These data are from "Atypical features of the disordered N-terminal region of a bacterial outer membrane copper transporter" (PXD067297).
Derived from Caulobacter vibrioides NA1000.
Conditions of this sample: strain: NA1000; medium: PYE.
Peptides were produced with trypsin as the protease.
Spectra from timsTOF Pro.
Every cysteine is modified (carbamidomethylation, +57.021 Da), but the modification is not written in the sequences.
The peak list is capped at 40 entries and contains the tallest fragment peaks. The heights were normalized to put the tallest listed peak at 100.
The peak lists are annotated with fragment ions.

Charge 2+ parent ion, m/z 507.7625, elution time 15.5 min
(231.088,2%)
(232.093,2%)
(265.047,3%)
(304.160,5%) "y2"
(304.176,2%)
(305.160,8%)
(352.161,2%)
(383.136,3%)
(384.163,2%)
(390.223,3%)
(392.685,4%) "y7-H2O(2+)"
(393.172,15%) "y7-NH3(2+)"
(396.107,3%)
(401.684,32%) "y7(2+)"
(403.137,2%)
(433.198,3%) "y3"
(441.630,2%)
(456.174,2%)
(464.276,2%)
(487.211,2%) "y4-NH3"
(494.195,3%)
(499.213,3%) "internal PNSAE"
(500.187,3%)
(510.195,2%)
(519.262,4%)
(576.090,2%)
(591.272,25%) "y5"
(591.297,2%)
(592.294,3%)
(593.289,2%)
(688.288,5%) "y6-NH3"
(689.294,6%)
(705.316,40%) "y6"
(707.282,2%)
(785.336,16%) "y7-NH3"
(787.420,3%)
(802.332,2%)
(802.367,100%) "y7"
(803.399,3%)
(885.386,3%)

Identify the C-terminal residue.
It is arginine (R).

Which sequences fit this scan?
IVPNSAEER
Estimated confidence: 0.99

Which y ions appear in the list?
y2, y3, y5, y6 and y7.

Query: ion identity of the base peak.
The peak at m/z 802.367 is y7: the last 7 residues (PNSAEER), charge 1+.

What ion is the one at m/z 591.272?
Peak at m/z 591.272, assigned y5: the last 5 residues (SAEER), charge 1+.

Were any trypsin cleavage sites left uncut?
No missed sites.